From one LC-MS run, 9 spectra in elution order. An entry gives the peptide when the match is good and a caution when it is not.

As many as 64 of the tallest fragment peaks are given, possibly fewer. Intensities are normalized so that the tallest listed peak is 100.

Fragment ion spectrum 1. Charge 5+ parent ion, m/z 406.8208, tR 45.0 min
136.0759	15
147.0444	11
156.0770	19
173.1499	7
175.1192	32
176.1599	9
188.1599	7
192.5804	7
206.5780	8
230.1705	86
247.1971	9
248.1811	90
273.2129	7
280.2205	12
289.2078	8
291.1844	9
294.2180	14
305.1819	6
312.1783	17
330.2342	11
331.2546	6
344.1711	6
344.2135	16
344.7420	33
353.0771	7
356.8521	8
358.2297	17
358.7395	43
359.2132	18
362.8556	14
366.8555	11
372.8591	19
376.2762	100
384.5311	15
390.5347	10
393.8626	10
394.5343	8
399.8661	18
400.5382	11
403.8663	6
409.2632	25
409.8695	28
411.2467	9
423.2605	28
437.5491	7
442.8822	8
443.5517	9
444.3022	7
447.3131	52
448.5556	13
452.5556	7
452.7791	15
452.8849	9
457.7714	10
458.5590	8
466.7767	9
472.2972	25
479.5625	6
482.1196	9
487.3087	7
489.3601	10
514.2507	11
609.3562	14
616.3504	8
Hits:
1. [+229.1629]-K[+229.1629]EESAGEEQVAK[+229.1629], carrying a calcium ion in place of two protons (+37.947 Da) at an undetermined site, high, 90%
Annotation: cleaved tag at 230.1705 | b1(2+) at 294.2180 | b2(2+) at 358.7395 | y1 at 376.2762 | b3(2+) at 423.2605 | y2 at 447.3131 | b4-H2O(2+) at 457.7714 | b4(2+) at 466.7767 | internal GE[+37.9469]EQ at 482.1196 | y7(2+) at 514.2507

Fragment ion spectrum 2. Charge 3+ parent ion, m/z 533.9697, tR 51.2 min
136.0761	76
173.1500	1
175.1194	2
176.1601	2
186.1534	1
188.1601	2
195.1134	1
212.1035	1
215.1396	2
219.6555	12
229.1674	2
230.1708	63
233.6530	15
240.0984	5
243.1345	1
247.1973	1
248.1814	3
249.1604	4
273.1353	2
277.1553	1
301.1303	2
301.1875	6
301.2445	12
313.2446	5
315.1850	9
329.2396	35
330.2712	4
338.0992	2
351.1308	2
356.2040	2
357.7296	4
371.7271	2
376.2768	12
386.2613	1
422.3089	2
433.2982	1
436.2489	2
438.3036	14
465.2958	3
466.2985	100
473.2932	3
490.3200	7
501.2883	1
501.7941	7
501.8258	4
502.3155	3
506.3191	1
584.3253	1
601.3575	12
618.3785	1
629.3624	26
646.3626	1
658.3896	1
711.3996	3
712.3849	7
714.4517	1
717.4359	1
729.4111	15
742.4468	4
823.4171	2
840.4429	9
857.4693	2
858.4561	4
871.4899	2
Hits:
1. [+229.1629]-VHYLEQQ[-17.0265]NK[+229.1629], low, 40%
2. [+229.1629]-VHYLEQ[-17.0265]QNK[+229.1629], very low, 35%
Positional isomers that this scan does not fully resolve.
Annotation, taking the likeliest candidate: Imm-Y at 136.0761 | internal QQ[-17.0265]-CO at 212.1035 | internal LE-CO at 215.1396 | cleaved tag at 230.1708 | b2(2+) at 233.6530 | internal QQ[-17.0265] at 240.0984 | internal LE at 243.1345 | internal YL-CO at 249.1604 | internal HY-CO at 273.1353 | internal YL at 277.1553 | internal HY at 301.1303 | a1 at 301.2445 | b3(2+) at 315.1850 | b1 at 329.2396 | b4(2+) at 371.7271 | y1 at 376.2768 | b5(2+) at 436.2489 | a2 at 438.3036 | b2 at 466.2985 | y2-NH3 at 473.2932 | y2 at 490.3200 | y3-NH3 at 584.3253 | y3 at 601.3575 | b3 at 629.3624 | y4-H2O at 711.3996 | y4-NH3 at 712.3849 | a4 at 714.4517 | y4 at 729.4111 | b4 at 742.4468 | y5-H2O at 840.4429 | y5 at 858.4561 | b5 at 871.4899

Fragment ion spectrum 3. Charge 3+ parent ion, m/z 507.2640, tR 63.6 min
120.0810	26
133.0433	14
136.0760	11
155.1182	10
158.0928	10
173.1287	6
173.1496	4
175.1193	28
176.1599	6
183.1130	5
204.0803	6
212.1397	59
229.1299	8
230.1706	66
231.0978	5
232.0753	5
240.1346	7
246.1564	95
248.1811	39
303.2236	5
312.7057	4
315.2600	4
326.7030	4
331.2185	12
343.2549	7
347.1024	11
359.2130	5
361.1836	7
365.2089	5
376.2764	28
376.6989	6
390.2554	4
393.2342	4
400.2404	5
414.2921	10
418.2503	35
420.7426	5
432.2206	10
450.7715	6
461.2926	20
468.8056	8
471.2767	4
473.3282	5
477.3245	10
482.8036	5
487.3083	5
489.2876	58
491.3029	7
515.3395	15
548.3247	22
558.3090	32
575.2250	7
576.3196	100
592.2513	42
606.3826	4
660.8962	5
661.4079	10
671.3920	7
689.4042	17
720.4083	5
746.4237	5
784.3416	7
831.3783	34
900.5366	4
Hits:
1. [+229.1629]-TSASIGS[-18.0106]LC[+57.0215]ADAR, high, 90%
Annotation: Imm-C(cam) at 133.0433 | internal S[-18.0106]L-CO at 155.1182 | y1-NH3 at 158.0928 | y1 at 175.1193 | internal S[-18.0106]L at 183.1130 | internal C[+57.0215]A-CO at 204.0803 | y2-NH3 at 229.1299 | cleaved tag at 230.1706 | internal C[+57.0215]A at 232.0753 | internal IGS[-18.0106] at 240.1346 | y2 at 246.1564 | a1 at 303.2236 | b1 at 331.2185 | internal C[+57.0215]AD at 347.1024 | y3 at 361.1836 | a2 at 390.2554 | b2-H2O at 400.2404 | b2 at 418.2503 | y4 at 432.2206 | a3 at 461.2926 | b3-H2O at 471.2767 | b3 at 489.2876 | a4 at 548.3247 | b4-H2O at 558.3090 | y5-NH3 at 575.2250 | b4 at 576.3196 | y5 at 592.2513 | a5 at 661.4079 | b5-H2O at 671.3920 | b5 at 689.4042 | b6 at 746.4237 | y8 at 831.3783

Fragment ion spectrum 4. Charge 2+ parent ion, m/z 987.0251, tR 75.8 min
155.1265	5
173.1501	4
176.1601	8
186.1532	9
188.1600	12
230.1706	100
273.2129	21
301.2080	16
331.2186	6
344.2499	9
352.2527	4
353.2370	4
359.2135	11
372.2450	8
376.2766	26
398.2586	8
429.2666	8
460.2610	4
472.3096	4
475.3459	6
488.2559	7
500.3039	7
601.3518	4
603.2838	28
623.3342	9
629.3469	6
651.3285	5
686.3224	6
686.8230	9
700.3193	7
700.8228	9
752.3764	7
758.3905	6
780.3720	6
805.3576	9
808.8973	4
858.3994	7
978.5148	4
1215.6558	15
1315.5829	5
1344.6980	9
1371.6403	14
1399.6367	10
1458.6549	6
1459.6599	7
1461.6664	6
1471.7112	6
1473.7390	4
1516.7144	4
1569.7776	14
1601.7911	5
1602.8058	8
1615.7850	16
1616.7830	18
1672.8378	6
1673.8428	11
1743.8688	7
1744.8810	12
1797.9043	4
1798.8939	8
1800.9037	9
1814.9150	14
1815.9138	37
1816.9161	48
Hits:
1. [+229.1629]-AAGAEEYAQQEVVK[+229.1629] + a sodium ion in place of a proton (+21.982 Da) (site open), high, 90%
Annotation: cleaved tag at 230.1706 | a1 at 273.2129 | b1 at 301.2080 | a2 at 344.2499 | b2 at 372.2450 | y1 at 376.2766 | b3 at 429.2666 | a4 at 472.3096 | y2 at 475.3459 | b4 at 500.3039 | a5 at 601.3518 | b5 at 629.3469 | b6 at 758.3905 | precursor-NH3(2+) at 978.5148 | y8 at 1215.6558 | y9 at 1344.6980 | a11 at 1371.6403 | b11 at 1399.6367 | y10 at 1473.7390 | y12 at 1601.7911 | y12 isotope at 1602.8058 | y13 at 1672.8378 | y13 isotope at 1673.8428

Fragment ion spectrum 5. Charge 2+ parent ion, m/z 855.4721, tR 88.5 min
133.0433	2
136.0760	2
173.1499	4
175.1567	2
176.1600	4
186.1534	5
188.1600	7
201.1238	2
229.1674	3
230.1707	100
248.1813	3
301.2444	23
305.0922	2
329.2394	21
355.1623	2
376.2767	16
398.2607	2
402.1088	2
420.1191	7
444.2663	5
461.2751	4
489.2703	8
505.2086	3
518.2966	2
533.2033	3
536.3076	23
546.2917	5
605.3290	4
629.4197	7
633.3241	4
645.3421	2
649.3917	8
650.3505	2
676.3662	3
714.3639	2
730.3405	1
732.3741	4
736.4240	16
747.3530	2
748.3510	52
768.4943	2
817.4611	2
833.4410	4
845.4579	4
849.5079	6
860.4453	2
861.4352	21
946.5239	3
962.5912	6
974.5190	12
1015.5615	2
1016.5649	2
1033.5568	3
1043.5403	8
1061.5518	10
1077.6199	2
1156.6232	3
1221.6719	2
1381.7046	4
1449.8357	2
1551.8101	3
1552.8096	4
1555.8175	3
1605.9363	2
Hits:
1. [+229.1629]-VC[+57.0215]GSN[+0.9840]LLSIC[+57.0215]K[+229.1629], very high, 99%
Annotation: Imm-C(cam) at 133.0433 | internal LS at 201.1238 | cleaved tag at 230.1707 | a1 at 301.2444 | internal C[+57.0215]GS at 305.0922 | b1 at 329.2394 | y1 at 376.2767 | internal C[+57.0215]GSN[+0.9840] at 420.1191 | a2 at 461.2751 | b2 at 489.2703 | a3 at 518.2966 | y2 at 536.3076 | b3 at 546.2917 | a4 at 605.3290 | b4 at 633.3241 | y3 at 649.3917 | b5-H2O at 730.3405 | y4 at 736.4240 | b5 at 748.3510 | a6 at 833.4410 | y5 at 849.5079 | b6 at 861.4352 | a7 at 946.5239 | y6 at 962.5912 | b7 at 974.5190 | a8 at 1033.5568 | b8-H2O at 1043.5403 | b8 at 1061.5518 | y7 at 1077.6199 | b9-H2O at 1156.6232 | y9 at 1221.6719 | y10 at 1381.7046

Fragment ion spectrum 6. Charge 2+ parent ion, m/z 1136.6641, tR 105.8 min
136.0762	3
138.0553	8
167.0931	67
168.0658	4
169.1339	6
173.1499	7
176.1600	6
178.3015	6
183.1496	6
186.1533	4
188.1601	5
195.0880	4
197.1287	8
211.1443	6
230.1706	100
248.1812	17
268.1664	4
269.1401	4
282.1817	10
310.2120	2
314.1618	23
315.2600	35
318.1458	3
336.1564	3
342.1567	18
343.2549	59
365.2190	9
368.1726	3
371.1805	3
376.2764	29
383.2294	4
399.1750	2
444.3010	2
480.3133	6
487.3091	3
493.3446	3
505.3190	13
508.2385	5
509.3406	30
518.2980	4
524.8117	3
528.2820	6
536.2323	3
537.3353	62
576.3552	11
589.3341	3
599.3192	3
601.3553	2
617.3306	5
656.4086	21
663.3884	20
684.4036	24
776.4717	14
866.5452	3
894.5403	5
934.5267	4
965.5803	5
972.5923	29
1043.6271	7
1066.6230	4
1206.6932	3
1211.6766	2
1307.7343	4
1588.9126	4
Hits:
1. [+229.1629]-IH[+57.0215]FPLATYAPVISAEK[+229.1629], moderate, 75%
Annotation: Imm-Y at 136.0762 | internal PV-CO at 169.1339 | internal PL-CO at 183.1496 | internal PV at 197.1287 | internal PL at 211.1443 | cleaved tag at 230.1706 | internal APV at 268.1664 | internal PLA at 282.1817 | internal PVI at 310.2120 | internal H[+57.0215]F-CO at 314.1618 | a1 at 315.2600 | internal ATY-H2O at 318.1458 | internal ATY at 336.1564 | internal H[+57.0215]F at 342.1567 | b1 at 343.2549 | y1 at 376.2764 | internal PLAT at 383.2294 | y2-H2O at 487.3091 | y2 at 505.3190 | a2 at 509.3406 | b2 at 537.3353 | y3 at 576.3552 | internal PLATYA at 617.3306 | a3 at 656.4086 | y4 at 663.3884 | b3 at 684.4036 | y5 at 776.4717 | a5 at 866.5452 | b5 at 894.5403 | b6 at 965.5803 | y7 at 972.5923 | y8 at 1043.6271 | b7 at 1066.6230 | y9 at 1206.6932 | b8-H2O at 1211.6766 | y10 at 1307.7343 | y13 at 1588.9126

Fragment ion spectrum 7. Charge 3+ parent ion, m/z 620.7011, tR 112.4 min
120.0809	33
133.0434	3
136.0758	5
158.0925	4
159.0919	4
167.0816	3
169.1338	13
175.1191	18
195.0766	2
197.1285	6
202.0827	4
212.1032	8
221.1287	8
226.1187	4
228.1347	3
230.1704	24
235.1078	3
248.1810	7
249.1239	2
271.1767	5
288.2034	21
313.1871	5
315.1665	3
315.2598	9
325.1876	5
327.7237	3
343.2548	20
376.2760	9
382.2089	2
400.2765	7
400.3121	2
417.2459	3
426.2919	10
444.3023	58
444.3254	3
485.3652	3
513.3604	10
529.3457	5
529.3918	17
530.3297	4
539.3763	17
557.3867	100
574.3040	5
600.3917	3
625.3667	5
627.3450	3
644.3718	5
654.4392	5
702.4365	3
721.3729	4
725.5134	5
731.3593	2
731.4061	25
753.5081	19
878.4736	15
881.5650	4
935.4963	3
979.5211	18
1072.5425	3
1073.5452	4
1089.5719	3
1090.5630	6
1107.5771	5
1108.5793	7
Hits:
1. [+229.1629]-ITIPVQTFSNLQ[+0.9840]IR, high, 90%
2. [+229.1629]-ITIPVQTFSN[+0.9840]LQIR, very low, 5%
Positional isomers that this scan does not fully resolve.
Annotation, taking the likeliest candidate: Imm-F at 120.0809 | y1-NH3 at 158.0925 | internal PV-CO at 169.1338 | y1 at 175.1191 | internal PV at 197.1285 | internal SN at 202.0827 | internal TF-CO at 221.1287 | internal VQ at 228.1347 | cleaved tag at 230.1704 | internal FS at 235.1078 | internal TF at 249.1239 | y2-NH3 at 271.1767 | y2 at 288.2034 | internal SNL at 315.1665 | a1 at 315.2598 | internal PVQ at 325.1876 | b1 at 343.2548 | y3 at 417.2459 | b2-H2O at 426.2919 | b2 at 444.3023 | a3 at 529.3918 | y4 at 530.3297 | b3-H2O at 539.3763 | b3 at 557.3867 | y5-NH3 at 627.3450 | y5 at 644.3718 | b4 at 654.4392 | a5 at 725.5134 | y6 at 731.4061 | b5 at 753.5081 | y7 at 878.4736 | b6 at 881.5650 | y8 at 979.5211 | y9-H2O at 1089.5719 | y9-NH3 at 1090.5630 | y9 at 1107.5771

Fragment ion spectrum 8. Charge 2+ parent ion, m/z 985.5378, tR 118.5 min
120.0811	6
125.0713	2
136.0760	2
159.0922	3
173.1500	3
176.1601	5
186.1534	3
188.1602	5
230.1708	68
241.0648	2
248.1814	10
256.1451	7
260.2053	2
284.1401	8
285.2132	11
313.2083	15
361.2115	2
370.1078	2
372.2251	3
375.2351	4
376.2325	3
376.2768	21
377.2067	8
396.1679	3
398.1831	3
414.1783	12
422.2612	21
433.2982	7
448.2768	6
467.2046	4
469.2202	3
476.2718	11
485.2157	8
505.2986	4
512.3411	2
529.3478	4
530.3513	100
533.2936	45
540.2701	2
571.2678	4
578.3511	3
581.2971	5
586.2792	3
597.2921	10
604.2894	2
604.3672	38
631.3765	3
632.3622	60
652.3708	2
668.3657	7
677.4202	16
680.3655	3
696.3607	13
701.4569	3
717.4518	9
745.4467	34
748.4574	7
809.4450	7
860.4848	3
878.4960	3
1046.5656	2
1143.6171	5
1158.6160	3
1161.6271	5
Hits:
1. [+229.1629]-M[+15.9949]YGVLPW[+15.9949]NAFPGK[+229.1629], very low, 25%
2. [+229.1629]-M[+15.9949]YGVLP[+15.9949]WNAFPGK[+229.1629], very low, 10%
Positional isomers that this scan does not fully resolve.
Annotation, taking the likeliest candidate: Imm-F at 120.0811 | Imm-Y at 136.0760 | Imm-W at 159.0922 | cleaved tag at 230.1708 | y1 at 376.2768 | b1 at 377.2067 | internal PW[+15.9949]N at 414.1783 | y2 at 433.2982 | b2-CH4SO at 476.2718 | internal PW[+15.9949]NA at 485.2157 | y3-H2O at 512.3411 | y3 at 530.3513 | b3-CH4SO at 533.2936 | b2 at 540.2701 | b3 at 597.2921 | b4-CH4SO at 632.3622 | a4 at 668.3657 | y4 at 677.4202 | b4 at 696.3607 | b5-CH4SO at 745.4467 | y5 at 748.4574 | b5 at 809.4450 | b8-CH4SO at 1158.6160 | y8 at 1161.6271

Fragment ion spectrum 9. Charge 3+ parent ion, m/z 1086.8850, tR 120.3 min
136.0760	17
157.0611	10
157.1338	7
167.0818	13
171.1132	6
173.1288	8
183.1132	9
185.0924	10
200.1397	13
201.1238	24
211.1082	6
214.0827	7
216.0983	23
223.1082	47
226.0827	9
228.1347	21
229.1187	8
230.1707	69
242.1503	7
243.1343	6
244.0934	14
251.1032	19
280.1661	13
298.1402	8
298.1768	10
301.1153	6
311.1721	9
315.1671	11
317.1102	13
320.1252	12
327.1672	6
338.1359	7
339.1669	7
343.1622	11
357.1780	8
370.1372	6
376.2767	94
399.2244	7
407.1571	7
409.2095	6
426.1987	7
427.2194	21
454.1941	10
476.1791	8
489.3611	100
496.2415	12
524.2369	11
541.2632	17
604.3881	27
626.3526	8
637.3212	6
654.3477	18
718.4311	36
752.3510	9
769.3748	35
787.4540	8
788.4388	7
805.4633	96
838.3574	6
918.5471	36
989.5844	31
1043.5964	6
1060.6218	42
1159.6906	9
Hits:
1. SYSSSSGSLM[+15.9949]PSLENLDLSQVAAISNDLK[+229.1629], moderate, 80%
2. SYSSSSGSLMP[+15.9949]SLENLDLSQVAAISNDLK[+229.1629], very low, 10%
Positional isomers that this scan does not fully resolve.
Annotation, taking the likeliest candidate: Imm-Y at 136.0760 | internal PS-H2O at 167.0818 | internal VA at 171.1132 | internal SL-CO at 173.1288 | internal SL-H2O at 183.1132 | internal PS at 185.0924 | internal NL-CO at 200.1397 | internal SL at 201.1238 | internal SQ at 216.0983 | a2 at 223.1082 | internal EN-H2O at 226.0827 | internal NL at 228.1347 | internal LD at 229.1187 | cleaved tag at 230.1707 | internal VAA at 242.1503 | internal LE at 243.1343 | internal EN at 244.0934 | b2 at 251.1032 | internal PSL-H2O at 280.1661 | internal PSL at 298.1768 | internal SQV at 315.1671 | internal SND at 317.1102 | b3-H2O at 320.1252 | b3 at 338.1359 | internal LEN-H2O at 339.1669 | internal NLD at 343.1622 | internal LEN at 357.1780 | y1 at 376.2767 | b4-H2O at 407.1571 | internal PSLE at 427.2194 | y2 at 489.3611 | internal PSLEN at 541.2632 | y3 at 604.3881 | internal PSLENL at 654.3477 | y4 at 718.4311 | y5-H2O at 787.4540 | y5-NH3 at 788.4388 | y5 at 805.4633 | b9-H2O at 838.3574 | y6 at 918.5471 | y7 at 989.5844 | y8-NH3 at 1043.5964 | y8 at 1060.6218 | y9 at 1159.6906

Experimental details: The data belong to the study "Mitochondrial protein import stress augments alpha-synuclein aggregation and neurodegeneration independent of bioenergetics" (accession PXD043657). The sample was obtained from Mus musculus. Sample details: material: spinal cord, Triton X-100 insoluble fraction; extract: 0.5% Triton X-100 insoluble fraction. The peptides result from digestion with trypsin. Tandem mass spectra were obtained on Orbitrap Fusion Lumos.